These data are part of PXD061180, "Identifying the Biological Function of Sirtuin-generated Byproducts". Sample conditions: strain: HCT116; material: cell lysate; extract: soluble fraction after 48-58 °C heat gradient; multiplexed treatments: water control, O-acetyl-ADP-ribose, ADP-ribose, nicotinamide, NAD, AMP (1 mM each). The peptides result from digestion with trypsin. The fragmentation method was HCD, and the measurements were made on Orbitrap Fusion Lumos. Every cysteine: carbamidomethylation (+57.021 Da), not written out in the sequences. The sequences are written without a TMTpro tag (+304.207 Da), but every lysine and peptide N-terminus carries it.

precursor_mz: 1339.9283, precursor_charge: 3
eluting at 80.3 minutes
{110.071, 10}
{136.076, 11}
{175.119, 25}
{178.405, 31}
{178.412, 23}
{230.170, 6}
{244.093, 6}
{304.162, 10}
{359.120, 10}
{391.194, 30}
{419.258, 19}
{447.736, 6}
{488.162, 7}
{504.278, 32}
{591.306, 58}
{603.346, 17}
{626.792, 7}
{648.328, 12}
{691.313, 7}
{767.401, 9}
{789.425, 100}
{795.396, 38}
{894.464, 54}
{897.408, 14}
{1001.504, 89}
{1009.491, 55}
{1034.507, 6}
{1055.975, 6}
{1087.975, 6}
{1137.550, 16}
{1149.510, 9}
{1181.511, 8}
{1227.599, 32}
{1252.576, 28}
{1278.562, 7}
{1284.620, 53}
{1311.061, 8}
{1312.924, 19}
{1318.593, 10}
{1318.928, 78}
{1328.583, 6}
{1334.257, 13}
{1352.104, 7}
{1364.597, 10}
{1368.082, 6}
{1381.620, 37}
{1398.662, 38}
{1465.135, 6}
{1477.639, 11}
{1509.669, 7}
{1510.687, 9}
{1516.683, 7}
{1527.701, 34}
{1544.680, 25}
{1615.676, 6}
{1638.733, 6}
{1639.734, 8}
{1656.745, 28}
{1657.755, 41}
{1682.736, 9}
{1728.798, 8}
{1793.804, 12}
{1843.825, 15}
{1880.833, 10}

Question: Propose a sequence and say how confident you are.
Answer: NGDGFVDQDEYIADM(ox)FSHEENGPEPDWVLSER (very strong)

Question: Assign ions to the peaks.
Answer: {"immonium H": 110.071, "immonium Y": 136.076, "y1": 175.119, "int. DQ": 244.093, "y2": 304.162, "int. DQD": 359.120, "y3": 391.194, "b1": 419.258, "int. DQDE": 488.162, "y4": 504.278, "b3": 591.306, "y5": 603.346, "b4": 648.328, "a5": 767.401, "y6": 789.425, "b5": 795.396, "b6": 894.464, "y15^2": 897.408, "y8": 1001.504, "b7": 1009.491, "y18-64^2": 1055.975, "y18^2": 1087.975, "b8": 1137.550, "b18^2": 1181.511, "y10": 1227.599, "b9": 1252.576, "y11": 1284.620, "precursor-64^3": 1318.593, "precursor-17^3": 1334.257, "b10-17": 1364.597, "b10": 1381.620, "y12": 1398.662, "y13-17": 1510.687, "a11": 1516.683, "y13": 1527.701, "b11": 1544.680, "y14-18": 1638.733, "y14-18 13C": 1639.734, "y14": 1656.745, "b12": 1657.755, "b13": 1728.798, "y15": 1793.804, "b14": 1843.825, "y16": 1880.833}

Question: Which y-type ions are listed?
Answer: y1, y2, y3, y4, y5, y6, y8, y10, y11, y12, y13, y14, y15, y16 and y18.

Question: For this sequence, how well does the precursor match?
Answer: Calc. m/z 1339.9275, error +0.6 ppm.

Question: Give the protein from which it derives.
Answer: Reticulocalbin-1 (RCN1, Q15293), residues 218 to 249.